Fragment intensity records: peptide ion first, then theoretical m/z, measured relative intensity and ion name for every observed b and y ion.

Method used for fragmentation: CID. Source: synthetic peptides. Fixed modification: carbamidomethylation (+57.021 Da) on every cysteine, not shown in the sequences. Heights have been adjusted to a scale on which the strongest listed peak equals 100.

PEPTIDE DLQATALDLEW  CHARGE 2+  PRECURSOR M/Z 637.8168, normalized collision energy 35
	MZ 205.0972; y 41.4; ion y1+
	MZ 229.1183; y 8.6; ion b2+
	MZ 334.1397; y 32.9; ion y2+
	MZ 357.1768; y 7.1; ion b3+
	MZ 428.2140; y 25.7; ion b4+
	MZ 447.2238; y 17.1; ion y3+
	MZ 529.2617; y 55.7; ion b5+
	MZ 562.2507; y 100.0; ion y4+
	MZ 600.2988; y 60.0; ion b6+
	MZ 675.3348; y 24.3; ion y5+
	MZ 713.3828; y 82.9; ion b7+
	MZ 746.3719; y 51.4; ion y6+
	MZ 828.4098; y 32.9; ion b8+
	MZ 847.4196; y 12.9; ion y7+
	MZ 918.4567; y 17.1; ion y8+
	MZ 941.4938; y 57.1; ion b9+
	MZ 1046.5153; y 2.9; ion y9+
	MZ 1070.5364; y 88.6; ion b10+

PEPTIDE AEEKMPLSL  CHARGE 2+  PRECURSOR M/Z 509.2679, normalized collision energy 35
	MZ 201.0870; y 44.0; ion b2+
	MZ 219.1339; y 49.0; ion y2+
	MZ 330.1296; y 11.0; ion b3+
	MZ 332.2180; y 2.0; ion y3+
	MZ 400.2046; y 6.0; ion b7++
	MZ 409.2280; y 2.0; ion y7++
	MZ 429.2708; y 66.0; ion y4+
	MZ 443.7206; y 67.0; ion b8++
	MZ 458.2245; y 18.0; ion b4+
	MZ 473.7493; y 6.0; ion y8++
	MZ 560.3112; y 17.0; ion y5+
	MZ 589.2650; y 44.0; ion b5+
	MZ 686.3178; y 5.0; ion b6+
	MZ 688.4062; y 23.0; ion y6+
	MZ 799.4019; y 98.0; ion b7+
	MZ 817.4488; y 100.0; ion y7+
	MZ 886.4339; y 36.0; ion b8+

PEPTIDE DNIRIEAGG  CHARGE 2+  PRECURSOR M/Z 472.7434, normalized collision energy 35
	MZ 204.0979; y 26.0; ion y3+
	MZ 230.0771; y 24.0; ion b2+
	MZ 333.1405; y 9.0; ion y4+
	MZ 343.1612; y 13.0; ion b3+
	MZ 358.2085; y 2.0; ion y7++
	MZ 371.1981; y 3.0; ion b6++
	MZ 406.7167; y 38.0; ion b7++
	MZ 415.2299; y 6.0; ion y8++
	MZ 435.2274; y 100.0; ion b8++
	MZ 446.2245; y 17.0; ion y5+
	MZ 499.2623; y 14.0; ion b4+
	MZ 602.3256; y 35.0; ion y6+
	MZ 612.3464; y 17.0; ion b5+
	MZ 715.4097; y 20.0; ion y7+
	MZ 741.3890; y 58.0; ion b6+
	MZ 812.4261; y 55.0; ion b7+
	MZ 869.4476; y 2.0; ion b8+

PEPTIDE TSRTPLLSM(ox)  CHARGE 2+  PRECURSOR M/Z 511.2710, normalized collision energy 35
	MZ 166.0532; y 15.0; ion y1+
	MZ 189.0870; y 8.0; ion b2+
	MZ 253.0853; y 64.0; ion y2+
	MZ 345.1881; y 4.0; ion b3+
	MZ 366.1693; y 20.0; ion y3+
	MZ 428.7480; y 3.0; ion b8++
	MZ 446.2358; y 13.0; ion b4+
	MZ 460.7471; y 1.0; ion y8++
	MZ 479.2534; y 6.0; ion y4+
	MZ 576.3062; y 13.0; ion y5+
	MZ 656.3726; y 29.0; ion b6+
	MZ 677.3538; y 4.0; ion y6+
	MZ 769.4567; y 100.0; ion b7+
	MZ 833.4550; y 3.0; ion y7+
	MZ 856.4887; y 31.0; ion b8+

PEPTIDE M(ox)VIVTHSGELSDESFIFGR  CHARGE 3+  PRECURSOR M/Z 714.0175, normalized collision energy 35
	MZ 232.1404; y 4.0; ion y2+
	MZ 247.1111; y 5.0; ion b2+
	MZ 360.1952; y 15.0; ion b3+
	MZ 379.2088; y 25.0; ion y3+
	MZ 459.2636; y 4.0; ion b4+
	MZ 485.7351; y 14.0; ion y8++
	MZ 492.2929; y 30.0; ion y4+
	MZ 529.2511; y 7.0; ion y9++
	MZ 542.2788; y 20.0; ion b10++
	MZ 585.7948; y 35.0; ion y10++
	MZ 639.3613; y 27.0; ion y5+
	MZ 643.3083; y 26.0; ion b12++
	MZ 650.3144; y 2.0; ion y11++
	MZ 697.3702; y 8.0; ion b6+
	MZ 707.8296; y 2.0; ion b13++
	MZ 726.3933; y 39.0; ion y6+
	MZ 751.3456; y 22.0; ion b14++
	MZ 784.4022; y 3.0; ion b7+
	MZ 824.8798; y 12.0; ion b15++
	MZ 841.4236; y 15.0; ion b8+
	MZ 855.4359; y 22.0; ion y7+
	MZ 881.4218; y 33.0; ion b16++
	MZ 890.9286; y 62.0; ion y16++
	MZ 947.4707; y 100.0; ion y17++
	MZ 954.9561; y 9.0; ion b17++
	MZ 970.4662; y 86.0; ion b9+
	MZ 983.4667; y 3.0; ion b18++
	MZ 997.0049; y 5.0; ion y18++
	MZ 1057.4949; y 23.0; ion y9+
	MZ 1083.5503; y 13.0; ion b10+
	MZ 1170.5823; y 8.0; ion y10+
	MZ 1285.6093; y 3.0; ion b12+

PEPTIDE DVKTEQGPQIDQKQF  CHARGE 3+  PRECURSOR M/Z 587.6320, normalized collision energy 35
	MZ 215.1026; y 3.0; ion b2+
	MZ 294.1448; y 3.0; ion y2+
	MZ 343.1976; y 3.0; ion b3+
	MZ 351.1768; y 1.0; ion b6++
	MZ 389.7083; y 3.0; ion y6++
	MZ 422.2398; y 6.0; ion y3+
	MZ 444.2453; y 2.0; ion b4+
	MZ 492.2433; y 11.0; ion b9++
	MZ 530.7747; y 31.0; ion y9++
	MZ 548.7853; y 12.0; ion b10++
	MZ 550.2984; y 9.0; ion y4+
	MZ 573.2878; y 5.0; ion b5+
	MZ 594.8040; y 2.0; ion y10++
	MZ 606.2988; y 4.0; ion b11++
	MZ 659.3253; y 2.0; ion y11++
	MZ 665.3253; y 21.0; ion y5+
	MZ 670.3281; y 9.0; ion b12++
	MZ 701.3464; y 19.0; ion b6+
	MZ 709.8492; y 13.0; ion y12++
	MZ 734.3755; y 25.0; ion b13++
	MZ 758.3679; y 9.0; ion b7+
	MZ 773.8966; y 28.0; ion y13++
	MZ 778.4094; y 10.0; ion y6+
	MZ 798.4048; y 100.0; ion b14++
	MZ 855.4207; y 2.0; ion b8+
	MZ 983.4792; y 6.0; ion b9+
	MZ 1096.5634; y 2.0; ion b10+

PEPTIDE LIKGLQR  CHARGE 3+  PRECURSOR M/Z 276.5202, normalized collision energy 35
	MZ 175.1190; y 1.0; ion y1+
	MZ 227.1754; y 5.0; ion b2+
	MZ 263.1916; y 1.0; ion b5++
	MZ 301.1927; y 64.0; ion y5++
	MZ 303.1775; y 5.0; ion y2+
	MZ 357.7347; y 100.0; ion y6++
	MZ 473.2831; y 4.0; ion y4+

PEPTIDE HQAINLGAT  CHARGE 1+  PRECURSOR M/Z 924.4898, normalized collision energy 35
	MZ 266.1248; y 2.0; ion b2+
	MZ 337.1619; y 5.0; ion b3+
	MZ 450.2459; y 18.0; ion b4+
	MZ 475.2511; y 2.0; ion y5+
	MZ 564.2889; y 20.0; ion b5+
	MZ 588.3351; y 1.0; ion y6+
	MZ 659.3723; y 8.0; ion y7+
	MZ 677.3729; y 64.0; ion b6+
	MZ 734.3944; y 21.0; ion b7+
	MZ 787.4308; y 17.0; ion y8+
	MZ 805.4315; y 100.0; ion b8+

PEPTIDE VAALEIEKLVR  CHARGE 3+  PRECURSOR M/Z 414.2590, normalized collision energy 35
	MZ 171.1128; y 12.0; ion b2+
	MZ 242.1499; y 1.0; ion b3+
	MZ 379.2502; y 1.0; ion y6++
	MZ 443.7715; y 2.0; ion y7++
	MZ 500.3135; y 9.0; ion y8++
	MZ 535.8320; y 100.0; ion y9++
	MZ 571.3506; y 34.0; ion y10++

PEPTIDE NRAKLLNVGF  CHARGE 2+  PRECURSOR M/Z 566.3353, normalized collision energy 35
	MZ 166.0863; y 4.3; ion y1+
	MZ 223.1077; y 10.6; ion y2+
	MZ 271.1513; y 29.8; ion b2+
	MZ 292.1874; y 2.1; ion b5++
	MZ 322.1761; y 13.8; ion y3+
	MZ 342.1884; y 20.2; ion b3+
	MZ 348.7294; y 8.5; ion b6++
	MZ 395.7447; y 3.2; ion y7++
	MZ 405.7509; y 10.6; ion b7++
	MZ 436.2191; y 10.6; ion y4+
	MZ 455.2851; y 100.0; ion b8++
	MZ 470.2834; y 68.1; ion b4+
	MZ 483.7958; y 43.6; ion b9++
	MZ 509.3138; y 4.3; ion y9++
	MZ 549.3031; y 42.6; ion y5+
	MZ 583.3674; y 29.8; ion b5+
	MZ 662.3872; y 9.6; ion y6+
	MZ 696.4515; y 72.4; ion b6+
	MZ 790.4822; y 4.3; ion y7+
	MZ 810.4944; y 36.2; ion b7+
	MZ 861.5193; y 12.8; ion y8+
	MZ 909.5629; y 6.4; ion b8+
	MZ 966.5844; y 3.2; ion b9+

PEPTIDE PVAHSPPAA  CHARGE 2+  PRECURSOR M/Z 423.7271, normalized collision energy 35
	MZ 161.0921; y 1.0; ion y2+
	MZ 197.1284; y 4.0; ion b2+
	MZ 258.1448; y 8.0; ion y3+
	MZ 268.1656; y 2.0; ion b3+
	MZ 295.1583; y 4.0; ion b6++
	MZ 343.6847; y 21.0; ion b7++
	MZ 355.1976; y 23.0; ion y4+
	MZ 375.2007; y 2.0; ion y8++
	MZ 379.2032; y 100.0; ion b8++
	MZ 405.2245; y 11.0; ion b4+
	MZ 442.2296; y 10.0; ion y5+
	MZ 492.2565; y 17.0; ion b5+
	MZ 579.2885; y 1.0; ion y6+
	MZ 589.3093; y 6.0; ion b6+
	MZ 650.3256; y 10.0; ion y7+
	MZ 749.3940; y 4.0; ion y8+
	MZ 757.3992; y 9.0; ion b8+